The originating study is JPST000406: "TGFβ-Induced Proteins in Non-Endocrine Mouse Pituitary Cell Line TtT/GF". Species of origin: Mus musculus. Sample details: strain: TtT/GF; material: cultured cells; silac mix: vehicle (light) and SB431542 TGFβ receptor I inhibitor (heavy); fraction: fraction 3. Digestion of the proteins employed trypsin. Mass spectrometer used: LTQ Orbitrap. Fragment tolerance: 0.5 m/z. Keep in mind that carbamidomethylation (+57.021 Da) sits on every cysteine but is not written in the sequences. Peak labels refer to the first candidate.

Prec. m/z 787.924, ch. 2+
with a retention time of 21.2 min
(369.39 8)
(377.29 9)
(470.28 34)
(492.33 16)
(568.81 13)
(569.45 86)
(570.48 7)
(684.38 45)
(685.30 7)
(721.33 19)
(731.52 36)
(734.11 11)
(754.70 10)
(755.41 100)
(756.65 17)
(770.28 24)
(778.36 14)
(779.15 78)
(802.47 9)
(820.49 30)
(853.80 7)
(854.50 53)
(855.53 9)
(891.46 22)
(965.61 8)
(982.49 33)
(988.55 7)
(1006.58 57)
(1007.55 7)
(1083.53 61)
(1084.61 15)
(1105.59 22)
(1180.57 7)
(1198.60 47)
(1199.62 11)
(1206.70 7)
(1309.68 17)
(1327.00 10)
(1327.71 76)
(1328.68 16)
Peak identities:
470.28	y4
569.45	y5
684.38	y6
755.41	y7
854.50	y8
982.49	y9
1083.53	y10
1198.60	y11
1327.71	y12
731.52	y13^2
377.29	b3
492.33	b4
721.33	b6
820.49	b7
891.46	b8
1006.58	b9
1105.59	b10
1206.70	b11
965.61	y9-NH3
1180.57	y11-H2O
1309.68	y12-H2O
802.47	b7-H2O
988.55	b9-H2O
779.15	parent-H2O^2
570.48	y5 M+1
685.30	y6 M+1
855.53	y8 M+1
1007.55	b9 M+1
1084.61	y10 M+1
1199.62	y11 M+1
1328.68	y12 M+1
Candidate sequences:
  LK[Label:13C(6)]EDTQVADVTTSR[Label:13C(6)], 99%
Formula: C52[13C]12H111N19O26; Monoisotopic mass: 1573.8350 Da; Explained intensity: 89%; Backbone bonds with an ion: 11 of 13; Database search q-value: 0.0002; From protein: Fatty acid synthase (Fasn, P19096); Location: 1070-1083; Protein's organism: Mus musculus; Measured neutral mass: 1573.833 Da; Order not shown by the fragments: T12-R14